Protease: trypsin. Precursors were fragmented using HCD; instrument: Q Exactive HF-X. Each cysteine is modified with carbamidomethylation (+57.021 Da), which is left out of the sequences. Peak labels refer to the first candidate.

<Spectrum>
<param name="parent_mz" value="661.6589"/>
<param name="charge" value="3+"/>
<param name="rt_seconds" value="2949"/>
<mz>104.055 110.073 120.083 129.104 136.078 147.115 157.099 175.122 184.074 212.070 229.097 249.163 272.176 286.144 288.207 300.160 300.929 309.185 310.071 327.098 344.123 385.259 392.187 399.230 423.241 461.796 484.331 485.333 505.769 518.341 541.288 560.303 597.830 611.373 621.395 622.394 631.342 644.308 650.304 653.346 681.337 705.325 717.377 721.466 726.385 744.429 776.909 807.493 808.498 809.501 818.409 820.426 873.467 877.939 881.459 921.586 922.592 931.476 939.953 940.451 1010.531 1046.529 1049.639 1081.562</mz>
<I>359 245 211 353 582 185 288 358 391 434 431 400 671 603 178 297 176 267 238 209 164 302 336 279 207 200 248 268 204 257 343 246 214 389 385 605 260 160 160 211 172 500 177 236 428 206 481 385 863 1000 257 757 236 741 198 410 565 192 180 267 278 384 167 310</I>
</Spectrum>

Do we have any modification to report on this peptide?
No.

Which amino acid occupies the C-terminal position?
Arginine (R).

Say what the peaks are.
175.122 [y1+], 423.241 [y3+], 560.303 [y4+], 631.342 [y5+], 744.429 [y6+], 873.467 [y7+], 1010.531 [y8+], 505.769 [y8++], 1081.562 [y9+], 541.288 [y9++], 597.830 [y10++], 726.385 [y12++], 776.909 [y13++], 820.426 [y14++], 877.939 [y15++], 229.097 [b2+], 344.123 [b3+], 653.346 [y11-NH3++], 717.377 [y12-H2O++], 212.070 [b2-NH3+], 327.098 [b3-NH3+], 110.073 [immonium H], 120.083 [immonium F]

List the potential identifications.
1. NNDSTEQIAHELAHTFR - firm, 99%

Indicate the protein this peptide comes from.
Putative transcriptional regulator (MarR family) (BTBSAS_280001, A0A1D2LNV3, Brochothrix thermosphacta), residues 6 to 22.

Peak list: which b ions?
b2 and b3.